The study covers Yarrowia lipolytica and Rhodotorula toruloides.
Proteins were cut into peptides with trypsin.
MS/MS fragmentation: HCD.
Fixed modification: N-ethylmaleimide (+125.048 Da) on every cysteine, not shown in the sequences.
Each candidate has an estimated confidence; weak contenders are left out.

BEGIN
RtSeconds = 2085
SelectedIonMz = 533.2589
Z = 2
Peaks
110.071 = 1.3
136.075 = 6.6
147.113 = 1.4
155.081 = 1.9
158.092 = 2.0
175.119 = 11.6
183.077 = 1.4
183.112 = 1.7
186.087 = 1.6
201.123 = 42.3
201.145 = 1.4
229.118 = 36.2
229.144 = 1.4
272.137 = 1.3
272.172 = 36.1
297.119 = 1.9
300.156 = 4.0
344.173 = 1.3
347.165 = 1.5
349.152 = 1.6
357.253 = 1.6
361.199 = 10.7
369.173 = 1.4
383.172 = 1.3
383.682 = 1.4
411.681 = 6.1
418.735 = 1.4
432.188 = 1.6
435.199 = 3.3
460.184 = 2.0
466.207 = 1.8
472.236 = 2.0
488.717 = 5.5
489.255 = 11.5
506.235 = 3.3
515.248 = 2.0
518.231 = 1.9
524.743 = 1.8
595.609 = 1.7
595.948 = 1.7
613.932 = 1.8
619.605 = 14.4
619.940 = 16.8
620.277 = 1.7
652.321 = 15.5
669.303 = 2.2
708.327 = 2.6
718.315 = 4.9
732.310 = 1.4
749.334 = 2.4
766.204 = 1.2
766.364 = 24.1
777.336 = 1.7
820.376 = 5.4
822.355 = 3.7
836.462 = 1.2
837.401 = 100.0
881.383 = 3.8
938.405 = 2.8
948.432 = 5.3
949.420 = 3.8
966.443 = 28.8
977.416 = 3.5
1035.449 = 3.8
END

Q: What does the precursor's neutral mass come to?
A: 1064.503 Da. Working: subtract the proton mass 1.00728 from the m/z, then multiply by 2.

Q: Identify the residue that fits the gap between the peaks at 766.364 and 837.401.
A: A residue mass of 71.037, that of alanine (A), matches the observed gap of 71.037.

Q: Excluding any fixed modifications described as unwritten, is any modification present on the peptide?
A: No modification to report.

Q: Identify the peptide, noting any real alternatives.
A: VEANYQWR (prob. 0.99)

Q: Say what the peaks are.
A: {"y(6)": 837.401, "a(2)": 201.123, "b(2)": 229.118, "y(7)": 966.443, "y(5)": 766.364, "y(4)": 652.321, "y(1)": 175.119, "y(3)": 489.255, "y(2)": 361.199, "immonium Y": 136.075, "y(6)-NH3": 820.376, "y(7)-H2O": 948.432, "b(3)": 300.156, "y(7)-NH3": 949.420, "y(5)-NH3": 749.334, "y(1)-NH3": 158.092, "y(3)-NH3": 472.236, "prec-NH3^2": 524.743, "internal-ANY": 349.152, "internal-AN": 186.087, "y(5)^2": 383.682, "y(2)-NH3": 344.173}

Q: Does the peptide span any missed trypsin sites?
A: The peptide contains none.